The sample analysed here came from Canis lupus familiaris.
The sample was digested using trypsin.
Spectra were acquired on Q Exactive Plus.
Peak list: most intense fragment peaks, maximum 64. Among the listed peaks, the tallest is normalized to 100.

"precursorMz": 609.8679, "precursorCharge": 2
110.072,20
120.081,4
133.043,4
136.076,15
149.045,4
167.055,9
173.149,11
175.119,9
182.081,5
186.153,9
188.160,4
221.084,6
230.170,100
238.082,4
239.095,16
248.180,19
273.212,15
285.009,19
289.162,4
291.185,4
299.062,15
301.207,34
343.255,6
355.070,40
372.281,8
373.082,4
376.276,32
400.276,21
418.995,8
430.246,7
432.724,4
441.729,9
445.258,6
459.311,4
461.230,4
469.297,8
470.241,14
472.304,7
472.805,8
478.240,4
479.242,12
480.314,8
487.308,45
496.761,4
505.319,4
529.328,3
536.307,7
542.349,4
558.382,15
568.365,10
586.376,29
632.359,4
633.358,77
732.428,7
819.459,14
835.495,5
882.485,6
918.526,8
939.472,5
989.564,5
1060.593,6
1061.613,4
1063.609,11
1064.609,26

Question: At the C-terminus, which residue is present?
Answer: That is lysine (K).

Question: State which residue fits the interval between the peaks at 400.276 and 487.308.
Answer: A residue mass of 87.032, that of serine (S), matches the observed gap of 87.032.

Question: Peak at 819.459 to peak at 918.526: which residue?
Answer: Observed 99.067, residue mass 99.068, matched to valine (V).

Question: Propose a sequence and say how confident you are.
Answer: (+229.16)-AVSVPC(+57.02)K(+229.16)
How sure: secure, 99%

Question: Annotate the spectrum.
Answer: C(cam) immonium (133.043), whole tag (230.170), a1 (273.212), b1 (301.207), a2 (372.281), y1 (376.276), b2 (400.276), a3 (459.311), b3-H2O (469.297), b3 (487.308), y2 (536.307), a4 (558.382), b4-H2O (568.365), b4 (586.376), y3 (633.358), y4 (732.428), y5 (819.459), y6 (918.526)

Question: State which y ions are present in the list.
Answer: y1, y2, y3, y4, y5 and y6.